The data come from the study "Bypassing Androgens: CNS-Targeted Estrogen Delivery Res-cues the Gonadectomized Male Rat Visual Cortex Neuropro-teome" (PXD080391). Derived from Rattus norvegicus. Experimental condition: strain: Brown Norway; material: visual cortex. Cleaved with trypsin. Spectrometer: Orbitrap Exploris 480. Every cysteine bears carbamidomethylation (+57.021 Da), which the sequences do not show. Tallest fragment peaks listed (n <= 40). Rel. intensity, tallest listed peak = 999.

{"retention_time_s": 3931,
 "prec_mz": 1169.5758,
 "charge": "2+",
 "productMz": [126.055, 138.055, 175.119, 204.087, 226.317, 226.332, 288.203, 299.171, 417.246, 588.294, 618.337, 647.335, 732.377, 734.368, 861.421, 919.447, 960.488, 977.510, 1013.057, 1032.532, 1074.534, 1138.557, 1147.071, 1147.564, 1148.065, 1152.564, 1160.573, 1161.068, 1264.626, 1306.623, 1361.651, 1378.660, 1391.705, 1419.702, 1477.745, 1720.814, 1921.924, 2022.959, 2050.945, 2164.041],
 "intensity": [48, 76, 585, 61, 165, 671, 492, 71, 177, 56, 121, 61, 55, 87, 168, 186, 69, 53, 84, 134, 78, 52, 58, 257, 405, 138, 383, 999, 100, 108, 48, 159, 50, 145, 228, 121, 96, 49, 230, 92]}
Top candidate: LGQYRNEVNTMLGQSTEELR
Assignment confidence: almost certain
Modifications: none
Bond coverage: 14 of 19
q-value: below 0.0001
Residues the ladder does not order: L1-Q3, Y4-R5, G13-Q14, T16-E17
Explained peaks:
1161.068: prec-NH3++
175.119: y1+
288.203: y2+
1160.573: prec-H2O++
2050.945: b18+
1477.745: y13+
919.447: y8+
417.246: y3+
861.421: b7+
1378.660: y12+
1419.702: b12+
1032.532: y9+
1720.814: y15+
618.337: b5+
1306.623: b11+
1264.626: y11+
1921.924: b17+
2164.041: b19+
734.368: y6+
1074.534: b9+
299.171: b3+
960.488: b8+
647.335: y5+
588.294: b10++
732.377: b6+
1391.705: a12+
2022.959: y17-NH3+